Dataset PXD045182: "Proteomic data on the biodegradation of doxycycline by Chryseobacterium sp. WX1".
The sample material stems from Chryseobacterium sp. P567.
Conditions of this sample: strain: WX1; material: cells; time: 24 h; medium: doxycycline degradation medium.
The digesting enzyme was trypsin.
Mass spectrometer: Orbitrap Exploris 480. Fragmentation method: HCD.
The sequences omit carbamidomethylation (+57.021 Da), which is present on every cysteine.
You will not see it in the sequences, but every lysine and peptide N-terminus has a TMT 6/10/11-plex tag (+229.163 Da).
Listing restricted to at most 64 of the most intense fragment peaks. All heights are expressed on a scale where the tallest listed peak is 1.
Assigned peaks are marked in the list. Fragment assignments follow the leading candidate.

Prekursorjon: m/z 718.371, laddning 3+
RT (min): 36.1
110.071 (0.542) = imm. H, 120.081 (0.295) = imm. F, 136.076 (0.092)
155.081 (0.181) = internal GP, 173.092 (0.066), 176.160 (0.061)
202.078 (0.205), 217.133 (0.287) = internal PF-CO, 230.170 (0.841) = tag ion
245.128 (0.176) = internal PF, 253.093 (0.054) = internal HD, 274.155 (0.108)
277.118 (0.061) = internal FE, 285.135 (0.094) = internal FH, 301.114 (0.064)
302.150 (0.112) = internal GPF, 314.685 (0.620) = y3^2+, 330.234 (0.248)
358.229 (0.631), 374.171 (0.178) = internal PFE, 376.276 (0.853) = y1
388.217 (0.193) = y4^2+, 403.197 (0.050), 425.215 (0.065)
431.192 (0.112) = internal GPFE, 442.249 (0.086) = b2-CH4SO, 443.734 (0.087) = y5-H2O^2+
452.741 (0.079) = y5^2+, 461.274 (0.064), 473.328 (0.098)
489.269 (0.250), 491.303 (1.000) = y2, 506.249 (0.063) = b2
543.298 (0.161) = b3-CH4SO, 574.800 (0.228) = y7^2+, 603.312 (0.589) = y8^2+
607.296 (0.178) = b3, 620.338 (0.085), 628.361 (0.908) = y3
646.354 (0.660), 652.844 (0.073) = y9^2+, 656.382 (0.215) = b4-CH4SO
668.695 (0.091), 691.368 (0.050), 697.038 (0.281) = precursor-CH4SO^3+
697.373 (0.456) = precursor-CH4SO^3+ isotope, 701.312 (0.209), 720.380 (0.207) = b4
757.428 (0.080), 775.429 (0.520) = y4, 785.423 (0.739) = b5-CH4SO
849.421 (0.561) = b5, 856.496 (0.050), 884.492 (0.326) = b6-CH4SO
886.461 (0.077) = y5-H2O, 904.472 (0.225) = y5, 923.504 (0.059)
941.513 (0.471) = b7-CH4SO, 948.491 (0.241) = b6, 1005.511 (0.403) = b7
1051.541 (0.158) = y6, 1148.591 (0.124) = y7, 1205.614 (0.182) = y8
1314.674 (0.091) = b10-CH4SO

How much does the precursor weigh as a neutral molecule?
That works out to 2152.091 Da: (m/z − 1.00728) × 3.

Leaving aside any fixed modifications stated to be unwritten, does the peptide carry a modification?
Yes. Modification(s): oxidation on M1.

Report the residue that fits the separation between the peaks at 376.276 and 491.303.
Difference 115.027, in line with aspartate (D) (residue mass 115.027).

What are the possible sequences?
M(+15.99)ETIEVGPFEFHDK [99%]

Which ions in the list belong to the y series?
y1, y2, y3, y4, y5, y6, y7, y8 and y9.

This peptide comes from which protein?
2,3,4,5-tetrahydropyridine-2,6-dicarboxylate N-succinyltransferase (EG352_02520, A0AAD0YQZ3, Chryseobacterium indologenes), residues 67 to 80 (other genes whose proteins hold it: 3).

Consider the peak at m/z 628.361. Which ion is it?
That's y3 at m/z 628.361, in other words the last 3 residues (HDK), charge 1+.